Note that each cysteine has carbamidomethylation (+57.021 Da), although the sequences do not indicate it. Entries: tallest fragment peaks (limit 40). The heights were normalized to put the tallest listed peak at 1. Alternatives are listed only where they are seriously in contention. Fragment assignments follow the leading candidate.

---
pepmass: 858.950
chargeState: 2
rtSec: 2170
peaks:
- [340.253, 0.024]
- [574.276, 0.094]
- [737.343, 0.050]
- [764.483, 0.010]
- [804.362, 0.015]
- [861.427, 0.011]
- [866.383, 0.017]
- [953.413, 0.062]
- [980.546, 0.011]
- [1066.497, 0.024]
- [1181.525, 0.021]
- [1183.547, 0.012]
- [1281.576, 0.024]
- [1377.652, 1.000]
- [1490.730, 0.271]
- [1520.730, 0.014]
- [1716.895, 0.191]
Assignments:
574.276	y5+
737.343	y6+ +Y
866.383	y7+ +E
953.413	y8+ +S
1066.497	y9+ +L
1181.525	y10+ +D
1377.652	y12+ +PV
1490.730	y13+ +I
340.253	b3+ +LLI
764.483	b7+
980.546	b9+ +SE
1716.895	parent+
Sequence: LLIPVDLSEYPSNEK (almost certain, 99%)
Elemental formula: C78H125N17O26; Calculated mass: 1715.8982 Da; Share of listed intensity explained: 96%; Bonds covered: 8 of 14; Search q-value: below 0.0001; Order not shown by the fragments: P4-V5, P11-K15

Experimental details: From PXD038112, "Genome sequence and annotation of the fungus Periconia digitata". The material is from Periconia digitata. The sample: strain: Y3 (CNCM I-4278); material: mycelium. Enzyme used for proteolysis: trypsin. These spectra were measured on timsTOF Pro.